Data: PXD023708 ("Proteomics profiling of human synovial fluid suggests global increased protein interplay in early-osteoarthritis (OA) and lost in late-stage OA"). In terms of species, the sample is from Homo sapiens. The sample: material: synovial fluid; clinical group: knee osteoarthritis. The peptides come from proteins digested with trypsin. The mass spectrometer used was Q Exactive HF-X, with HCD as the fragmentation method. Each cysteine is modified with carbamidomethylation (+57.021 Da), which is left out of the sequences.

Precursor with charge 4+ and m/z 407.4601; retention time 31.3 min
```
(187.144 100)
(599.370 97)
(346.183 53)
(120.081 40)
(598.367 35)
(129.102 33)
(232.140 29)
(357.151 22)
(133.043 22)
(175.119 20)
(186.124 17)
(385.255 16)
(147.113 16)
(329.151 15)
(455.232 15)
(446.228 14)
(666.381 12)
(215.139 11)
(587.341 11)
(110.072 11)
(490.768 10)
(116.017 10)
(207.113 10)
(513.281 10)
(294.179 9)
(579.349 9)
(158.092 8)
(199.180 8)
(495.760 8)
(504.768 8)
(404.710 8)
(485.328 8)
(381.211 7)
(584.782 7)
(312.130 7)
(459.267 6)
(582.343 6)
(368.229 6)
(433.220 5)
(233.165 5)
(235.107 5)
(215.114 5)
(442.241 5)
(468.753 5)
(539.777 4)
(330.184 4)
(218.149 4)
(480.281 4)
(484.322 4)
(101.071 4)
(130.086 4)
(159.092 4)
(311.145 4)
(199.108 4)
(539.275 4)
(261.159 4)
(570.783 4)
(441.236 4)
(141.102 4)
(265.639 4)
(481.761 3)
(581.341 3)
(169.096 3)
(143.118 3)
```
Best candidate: GKEGWIHTVCINGR (0.99)
Modifications: only the fixed ones
Calculated mass: 1625.8096 Da
Precursor error: +1.0 ppm
Share of listed intensity explained: 29%
Source protein: Complement factor H (CFH, P08603)
Position in protein: 783-796
Taxon: Homo sapiens
Order not fixed by the main ion series: G1-K2, E3-H7
Fragment assignments: y1 = 175.119; y2 = 232.140; y3 = 346.183; y4 = 459.267; b2 = 186.124; b7++ = 404.710; b8++ = 455.232; b9++ = 504.768; b10++ = 584.782; y1-NH3 = 158.092; y2-NH3 = 215.114; y4-NH3 = 442.241; b2-NH3 = 169.096; b8-H2O++ = 446.228; b9-H2O++ = 495.760; imm H = 110.072; imm C(cam) = 133.043; imm W = 159.092